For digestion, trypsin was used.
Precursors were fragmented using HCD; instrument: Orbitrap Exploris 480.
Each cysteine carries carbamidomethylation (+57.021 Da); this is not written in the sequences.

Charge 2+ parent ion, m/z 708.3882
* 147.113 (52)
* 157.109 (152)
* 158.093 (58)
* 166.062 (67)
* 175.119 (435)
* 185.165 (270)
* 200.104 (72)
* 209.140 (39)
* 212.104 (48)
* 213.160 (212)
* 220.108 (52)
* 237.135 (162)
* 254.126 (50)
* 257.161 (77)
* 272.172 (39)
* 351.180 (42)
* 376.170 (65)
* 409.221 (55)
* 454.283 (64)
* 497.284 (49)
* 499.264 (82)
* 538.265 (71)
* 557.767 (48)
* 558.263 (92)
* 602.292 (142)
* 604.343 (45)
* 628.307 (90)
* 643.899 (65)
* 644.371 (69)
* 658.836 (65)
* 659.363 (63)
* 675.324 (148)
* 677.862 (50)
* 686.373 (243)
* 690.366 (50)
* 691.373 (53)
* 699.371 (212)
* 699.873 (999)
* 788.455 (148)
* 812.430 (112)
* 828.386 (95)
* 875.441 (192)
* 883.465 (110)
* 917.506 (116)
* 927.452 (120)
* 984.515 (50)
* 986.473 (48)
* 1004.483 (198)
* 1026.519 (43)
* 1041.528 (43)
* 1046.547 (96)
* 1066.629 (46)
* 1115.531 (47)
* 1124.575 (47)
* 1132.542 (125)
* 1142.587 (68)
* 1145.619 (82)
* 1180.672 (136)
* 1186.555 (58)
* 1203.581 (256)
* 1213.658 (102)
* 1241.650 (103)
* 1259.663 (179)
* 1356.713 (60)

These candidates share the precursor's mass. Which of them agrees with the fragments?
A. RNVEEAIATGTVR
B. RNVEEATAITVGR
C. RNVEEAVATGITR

A, RNVEEAIATGTVR. Matched b and y ions by option: 14 for A, 10 for B and 9 for C.

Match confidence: almost certain
Peak labels:
ion	m/z
y1-H2O	157.109
y1-NH3	158.093
y1	175.119
b2-NH3	254.126
y2-NH3	257.161
b4	499.264
y6	604.343
b5	628.307
parent-NH3++	699.873
b7	812.430
b8	883.465
y9	917.506
b9	984.515
b10	1041.528
y10	1046.547
b11-H2O	1124.575
b11	1142.587
y11	1145.619
a12	1213.658
b12	1241.650
y12	1259.663